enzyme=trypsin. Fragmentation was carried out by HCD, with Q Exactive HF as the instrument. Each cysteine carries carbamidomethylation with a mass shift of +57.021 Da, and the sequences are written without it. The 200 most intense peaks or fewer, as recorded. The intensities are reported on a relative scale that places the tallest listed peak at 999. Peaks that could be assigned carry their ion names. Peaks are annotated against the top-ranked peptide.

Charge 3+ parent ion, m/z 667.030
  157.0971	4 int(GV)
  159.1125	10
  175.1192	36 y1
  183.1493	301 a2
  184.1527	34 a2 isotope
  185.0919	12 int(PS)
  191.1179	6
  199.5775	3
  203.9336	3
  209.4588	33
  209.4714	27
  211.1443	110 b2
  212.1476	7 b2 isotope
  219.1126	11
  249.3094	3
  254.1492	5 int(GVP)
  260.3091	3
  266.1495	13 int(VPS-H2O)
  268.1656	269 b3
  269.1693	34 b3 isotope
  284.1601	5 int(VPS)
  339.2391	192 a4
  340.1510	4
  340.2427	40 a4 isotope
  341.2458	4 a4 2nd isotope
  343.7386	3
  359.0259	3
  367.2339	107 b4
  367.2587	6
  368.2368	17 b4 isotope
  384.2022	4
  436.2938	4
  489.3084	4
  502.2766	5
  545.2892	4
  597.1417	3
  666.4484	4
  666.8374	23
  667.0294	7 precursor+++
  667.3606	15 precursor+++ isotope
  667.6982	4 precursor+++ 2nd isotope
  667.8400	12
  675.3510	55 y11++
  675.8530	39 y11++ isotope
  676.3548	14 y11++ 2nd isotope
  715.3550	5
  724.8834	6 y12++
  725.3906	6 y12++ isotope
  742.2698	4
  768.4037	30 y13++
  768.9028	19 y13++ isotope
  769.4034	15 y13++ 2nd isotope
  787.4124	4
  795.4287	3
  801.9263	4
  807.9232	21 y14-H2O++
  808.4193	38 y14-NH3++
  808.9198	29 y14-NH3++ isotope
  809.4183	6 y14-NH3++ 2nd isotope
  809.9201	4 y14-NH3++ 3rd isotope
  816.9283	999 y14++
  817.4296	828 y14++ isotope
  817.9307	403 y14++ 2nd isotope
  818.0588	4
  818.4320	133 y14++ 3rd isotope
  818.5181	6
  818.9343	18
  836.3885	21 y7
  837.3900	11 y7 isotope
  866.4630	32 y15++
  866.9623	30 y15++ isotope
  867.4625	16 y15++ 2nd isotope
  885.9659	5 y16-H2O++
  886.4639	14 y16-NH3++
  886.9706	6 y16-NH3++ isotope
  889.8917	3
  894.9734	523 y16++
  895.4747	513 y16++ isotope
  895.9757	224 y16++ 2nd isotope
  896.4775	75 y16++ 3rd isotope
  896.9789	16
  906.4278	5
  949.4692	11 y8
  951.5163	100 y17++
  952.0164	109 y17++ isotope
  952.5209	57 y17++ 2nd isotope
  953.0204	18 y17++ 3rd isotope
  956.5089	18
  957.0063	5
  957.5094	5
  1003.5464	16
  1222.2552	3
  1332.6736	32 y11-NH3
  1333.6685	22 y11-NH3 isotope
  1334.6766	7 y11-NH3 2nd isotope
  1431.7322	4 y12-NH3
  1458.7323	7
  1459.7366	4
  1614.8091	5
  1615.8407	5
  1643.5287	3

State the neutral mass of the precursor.
1998.068 Da, where the mass equals 3 times (m/z − 1.00728).

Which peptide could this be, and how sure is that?
PIGVPSVPFRLPGSQYER
Probability correct: 0.99
Competing matches: n/a

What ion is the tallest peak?
The ion y14++ accounts for m/z 816.9283: the last 14 residues (PSVPFRLPGSQYER), charge 2+.

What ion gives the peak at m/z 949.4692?
Ion: y8. m/z: 949.4692. Corresponds to the last 8 residues (LPGSQYER), charge 1+.

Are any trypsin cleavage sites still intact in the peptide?
Yes; the enzyme missed 1, after R10.

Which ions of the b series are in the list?
b2, b3 and b4.